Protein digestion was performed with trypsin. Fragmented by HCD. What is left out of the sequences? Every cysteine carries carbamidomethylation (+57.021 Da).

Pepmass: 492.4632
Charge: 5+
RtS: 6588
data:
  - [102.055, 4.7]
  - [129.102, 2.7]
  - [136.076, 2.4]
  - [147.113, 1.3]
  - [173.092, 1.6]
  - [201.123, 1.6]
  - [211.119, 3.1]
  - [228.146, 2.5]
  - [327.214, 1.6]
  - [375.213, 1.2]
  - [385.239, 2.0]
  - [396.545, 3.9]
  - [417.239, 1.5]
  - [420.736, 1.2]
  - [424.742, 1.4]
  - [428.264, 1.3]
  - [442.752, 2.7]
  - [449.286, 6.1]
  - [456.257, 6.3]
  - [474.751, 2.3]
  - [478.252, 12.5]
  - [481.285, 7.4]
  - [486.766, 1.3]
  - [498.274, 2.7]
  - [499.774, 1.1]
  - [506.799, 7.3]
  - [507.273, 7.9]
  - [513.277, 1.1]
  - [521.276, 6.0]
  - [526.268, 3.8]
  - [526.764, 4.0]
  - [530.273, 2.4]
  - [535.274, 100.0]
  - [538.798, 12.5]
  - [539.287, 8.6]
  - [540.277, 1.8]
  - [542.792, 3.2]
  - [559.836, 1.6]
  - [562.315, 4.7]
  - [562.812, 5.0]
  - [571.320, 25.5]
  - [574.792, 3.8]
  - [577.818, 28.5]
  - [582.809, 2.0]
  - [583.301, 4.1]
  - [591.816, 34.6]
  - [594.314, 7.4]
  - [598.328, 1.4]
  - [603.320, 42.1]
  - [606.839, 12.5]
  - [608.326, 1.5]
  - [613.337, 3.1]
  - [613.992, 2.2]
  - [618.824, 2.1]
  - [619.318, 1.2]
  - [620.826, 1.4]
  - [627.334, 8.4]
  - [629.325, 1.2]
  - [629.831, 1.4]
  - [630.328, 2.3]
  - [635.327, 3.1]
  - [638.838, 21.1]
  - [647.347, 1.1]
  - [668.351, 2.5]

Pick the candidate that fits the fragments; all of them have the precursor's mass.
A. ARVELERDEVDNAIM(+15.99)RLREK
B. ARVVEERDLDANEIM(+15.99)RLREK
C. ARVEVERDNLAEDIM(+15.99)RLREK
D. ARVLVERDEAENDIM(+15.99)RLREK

Which one? C, ARVEVERDNLAEDIM(+15.99)RLREK. The counts of b and y ions that match are 7 for A, 9 for B, 17 for C and 6 for D.

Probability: 99%
Explained peaks:
  147.113 y1
  424.742 y6++
  481.285 y7++
  538.798 y8++
  603.320 y9++
  638.838 y10++
  540.277 y13+++
  635.327 y15+++
  668.351 y16+++
  228.146 b2
  327.214 b3
  456.257 b4
  420.736 b7++
  478.252 b8++
  535.274 b9++
  591.816 b10++
  627.334 b11++
  129.102 y1-H2O
  449.286 y7-CH4SO++
  506.799 y8-CH4SO++
  571.320 y9-CH4SO++
  594.314 y9-H2O++
  606.839 y10-CH4SO++
  629.831 y10-H2O++
  630.328 y10-NH3++
  211.119 b2-NH3
  526.268 b9-H2O++
  526.764 b9-NH3++
  582.809 b10-H2O++
  583.301 b10-NH3++
  618.824 b11-NH3++
  428.264 a4
  102.055 imm. E